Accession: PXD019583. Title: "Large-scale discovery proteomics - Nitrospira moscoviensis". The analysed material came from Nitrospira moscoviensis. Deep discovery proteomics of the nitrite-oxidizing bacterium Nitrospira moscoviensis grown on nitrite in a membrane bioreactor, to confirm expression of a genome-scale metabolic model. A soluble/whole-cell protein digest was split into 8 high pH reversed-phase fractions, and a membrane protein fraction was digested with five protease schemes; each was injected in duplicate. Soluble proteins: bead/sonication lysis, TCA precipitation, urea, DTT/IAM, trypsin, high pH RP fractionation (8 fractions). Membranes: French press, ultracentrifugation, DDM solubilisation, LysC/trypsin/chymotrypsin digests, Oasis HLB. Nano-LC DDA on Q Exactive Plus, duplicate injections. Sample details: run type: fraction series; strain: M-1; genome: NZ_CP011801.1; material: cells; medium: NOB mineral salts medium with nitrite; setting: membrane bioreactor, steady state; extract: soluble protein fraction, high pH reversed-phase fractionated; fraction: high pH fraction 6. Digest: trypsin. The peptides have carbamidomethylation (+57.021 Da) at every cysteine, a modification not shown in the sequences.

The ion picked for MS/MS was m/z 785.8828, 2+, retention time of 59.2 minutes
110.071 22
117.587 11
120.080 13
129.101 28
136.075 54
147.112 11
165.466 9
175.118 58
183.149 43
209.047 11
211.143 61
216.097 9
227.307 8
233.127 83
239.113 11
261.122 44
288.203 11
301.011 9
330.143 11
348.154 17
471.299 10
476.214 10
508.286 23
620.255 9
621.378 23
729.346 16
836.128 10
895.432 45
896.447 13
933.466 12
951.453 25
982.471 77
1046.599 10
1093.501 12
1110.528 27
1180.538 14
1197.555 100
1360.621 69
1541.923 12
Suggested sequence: LPYSQSGQW[Oxidation]GYLR
Probability: 70%
Next best: something unlisted [30%]
Labelled peaks:
m/z 136.075: imm(Y)
m/z 175.118: y(1)
m/z 183.149: a(2)
m/z 211.143: b(2)
m/z 216.097: SQ internal
m/z 233.127: PY-CO internal
m/z 261.122: PY internal
m/z 288.203: y(2)
m/z 330.143: PYS-H2O internal
m/z 348.154: PYS internal
m/z 476.214: PYSQ internal
m/z 508.286: y(4)
m/z 729.346: y(12)^2
m/z 895.432: y(7)
m/z 982.471: y(8)
m/z 1093.501: y(9)-NH3
m/z 1110.528: y(9)
m/z 1180.538: y(10)-NH3
m/z 1197.555: y(10)
m/z 1360.621: y(11)